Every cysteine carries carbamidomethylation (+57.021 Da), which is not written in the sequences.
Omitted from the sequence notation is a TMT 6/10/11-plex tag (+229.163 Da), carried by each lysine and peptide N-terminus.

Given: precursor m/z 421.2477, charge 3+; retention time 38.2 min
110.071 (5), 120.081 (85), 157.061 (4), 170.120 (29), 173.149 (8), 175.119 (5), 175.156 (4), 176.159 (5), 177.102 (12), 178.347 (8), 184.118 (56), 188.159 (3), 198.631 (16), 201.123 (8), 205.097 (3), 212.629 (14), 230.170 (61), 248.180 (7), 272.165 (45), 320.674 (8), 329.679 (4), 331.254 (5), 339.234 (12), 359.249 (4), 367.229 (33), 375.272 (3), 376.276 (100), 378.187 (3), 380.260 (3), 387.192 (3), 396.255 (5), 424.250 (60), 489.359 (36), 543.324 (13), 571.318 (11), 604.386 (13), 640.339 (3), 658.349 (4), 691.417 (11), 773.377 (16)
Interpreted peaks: 376.28 [y1] | 120.08 [imm F] | 230.17 [intact tag] | 424.25 [b2] | 184.12 [b1++] | 489.36 [y2] | 367.23 [b1] | 773.38 [b5] | 212.63 [b2++] | 604.39 [y3] | 543.32 [a3] | 177.10 [int(GF-CO)] | 339.23 [a1] | 691.42 [y4] | 571.32 [b3] | 320.67 [b4-H2O++] | 110.07 [imm H] | 396.26 [a2] | 658.35 [b4] | 359.25 [y1-NH3] | 329.68 [b4++] | 387.19 [b5++] | 640.34 [b4-H2O] | 378.19 [b5-H2O++] | 205.10 [int(GF)]
Interpretation: HGFSDIK - secure, 99%
Modifications: only the fixed ones; Intensity explained: 79%; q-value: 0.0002

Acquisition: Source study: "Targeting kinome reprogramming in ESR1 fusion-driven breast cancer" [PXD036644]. Species in the dataset: Homo sapiens and Mus musculus. The sample: material: patient-derived xenograft tumor; clinical group: ER-positive breast cancer; fraction: 04. Enzyme used for proteolysis: trypsin. Instrument: LTQ Orbitrap (fragmentation by HCD).